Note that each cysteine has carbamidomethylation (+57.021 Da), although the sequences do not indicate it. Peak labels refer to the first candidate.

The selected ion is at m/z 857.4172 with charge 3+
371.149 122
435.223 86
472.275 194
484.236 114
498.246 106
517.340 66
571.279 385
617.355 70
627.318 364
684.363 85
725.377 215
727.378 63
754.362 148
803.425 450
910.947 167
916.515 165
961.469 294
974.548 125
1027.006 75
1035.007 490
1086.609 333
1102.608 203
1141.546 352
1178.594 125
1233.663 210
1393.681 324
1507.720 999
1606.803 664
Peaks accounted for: 371.149 is b(4)-H2O+; 435.223 is int. SSLF; 484.236 is b(5)-H2O+; 517.340 is y(4)+; 754.362 is y(12)++; 910.947 is y(15)++; 961.469 is y(16)++; 974.548 is y(8)+; 1035.007 is y(17)++; 1102.608 is y(9)+; 1178.594 is y(20)++; 1233.663 is y(10)+; 1393.681 is y(11)+; 1507.720 is y(12)+; 1606.803 is y(13)+
First choice: DVSSLFTDVVNCMQTENLELKK
Match confidence: 99%
Modified residues: only the fixed ones
Elemental formula: C109H180N28O39S2
Theoretical neutral mass: 2569.2404 Da
Bond coverage: 11 of 21
Order not fixed by the main ion series: D1-V2, S3-L5, D8-V9, T15-L18, E19-K22

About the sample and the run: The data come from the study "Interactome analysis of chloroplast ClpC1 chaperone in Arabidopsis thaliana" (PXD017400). The sample is from Arabidopsis thaliana. Experimental condition: material: rosette leaf, StrepTactin affinity eluate. Enzyme used for proteolysis: trypsin. Spectra from Q Exactive.